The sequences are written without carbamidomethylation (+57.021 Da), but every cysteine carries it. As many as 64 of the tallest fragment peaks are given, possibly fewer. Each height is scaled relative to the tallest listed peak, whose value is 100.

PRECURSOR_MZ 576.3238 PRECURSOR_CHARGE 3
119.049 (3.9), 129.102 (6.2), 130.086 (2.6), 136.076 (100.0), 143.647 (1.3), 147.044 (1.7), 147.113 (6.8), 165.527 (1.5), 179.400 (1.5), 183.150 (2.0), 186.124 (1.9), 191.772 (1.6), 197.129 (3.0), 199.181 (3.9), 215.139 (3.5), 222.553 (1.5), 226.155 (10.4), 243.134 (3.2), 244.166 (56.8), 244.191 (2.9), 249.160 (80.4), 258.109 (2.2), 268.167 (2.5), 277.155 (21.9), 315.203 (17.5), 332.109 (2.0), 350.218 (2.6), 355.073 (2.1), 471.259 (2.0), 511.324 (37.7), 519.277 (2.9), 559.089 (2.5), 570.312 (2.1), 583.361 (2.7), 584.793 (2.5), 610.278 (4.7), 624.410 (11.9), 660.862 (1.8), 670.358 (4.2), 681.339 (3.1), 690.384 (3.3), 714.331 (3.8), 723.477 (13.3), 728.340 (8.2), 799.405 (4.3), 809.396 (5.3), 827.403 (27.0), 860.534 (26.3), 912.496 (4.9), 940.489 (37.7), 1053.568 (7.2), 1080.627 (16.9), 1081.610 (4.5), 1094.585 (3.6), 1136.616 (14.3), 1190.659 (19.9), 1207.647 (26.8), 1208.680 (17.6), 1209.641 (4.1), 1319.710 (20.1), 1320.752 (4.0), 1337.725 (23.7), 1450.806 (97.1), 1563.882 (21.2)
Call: YLLEQGYHVIPVAPK - 99%
Modifications: none
Molecular formula: C83H127N19O21
Calculated monoisotopic mass: 1725.9454 Da
Share of listed intensity explained: 72%
Precursor neutral mass: 1725.950 Da
Order taken from the database: G6-Y7, P11-V12
Assignments: Y immonium at 136.076 | y13 at 1450.806 | a2 at 249.160 | y2 at 244.166 | y5 at 511.324 | y8 at 860.534 | y12 at 1337.725 | b2 at 277.155 | y14 at 1563.882 | y12-H2O at 1319.710 | y11 at 1208.680 | y3 at 315.203 | y10 at 1080.627 | y7 at 723.477 | y6 at 624.410 | y2-H2O at 226.155 | y1 at 147.113 | y1-H2O at 129.102 | int(LE-CO) at 215.139 | int(LE) at 243.134 | int(PV) at 197.129 | b4 at 519.277 | y1-NH3 at 130.086 | int(HVI) at 350.218 | int(PVA) at 268.167 | int(EQ) at 258.109

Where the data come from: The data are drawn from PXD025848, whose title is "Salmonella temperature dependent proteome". The sample was prepared from Salmonella enterica subsp. enterica serovar Typhimurium str. 14028S. Sample details: strain: 14028s (NCTC 12023); genotype: wild type; material: whole cell lysate; treatment: growth temperature 20 °C; medium: LB medium. Protein digestion was performed with trypsin. The data come from Q Exactive.